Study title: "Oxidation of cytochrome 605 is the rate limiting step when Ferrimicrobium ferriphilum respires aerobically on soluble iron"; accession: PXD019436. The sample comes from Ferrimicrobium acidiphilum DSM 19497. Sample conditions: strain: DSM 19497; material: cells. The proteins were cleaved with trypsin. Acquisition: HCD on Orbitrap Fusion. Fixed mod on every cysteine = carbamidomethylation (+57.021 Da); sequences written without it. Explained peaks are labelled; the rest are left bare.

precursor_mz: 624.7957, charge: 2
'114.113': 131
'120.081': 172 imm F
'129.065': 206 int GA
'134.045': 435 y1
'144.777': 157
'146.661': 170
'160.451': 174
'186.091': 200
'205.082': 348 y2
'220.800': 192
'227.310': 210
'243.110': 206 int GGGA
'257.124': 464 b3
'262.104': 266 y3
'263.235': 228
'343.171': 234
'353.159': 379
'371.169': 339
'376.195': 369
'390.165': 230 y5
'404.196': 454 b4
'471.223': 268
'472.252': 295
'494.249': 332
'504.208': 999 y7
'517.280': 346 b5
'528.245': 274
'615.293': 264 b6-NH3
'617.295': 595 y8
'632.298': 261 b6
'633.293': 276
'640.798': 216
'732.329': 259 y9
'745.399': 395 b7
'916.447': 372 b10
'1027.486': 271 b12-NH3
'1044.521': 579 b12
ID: AANFLDLGGGAGAD [high, 99%]
Modified residues: none; Elemental formula: C53H81N15O20; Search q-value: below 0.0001; Source protein: Succinate--CoA ligase [ADP-forming] subunit beta (sucC, A0A0D8FTE7); Position in protein: 275-288; Organism: Ferrimicrobium acidiphilum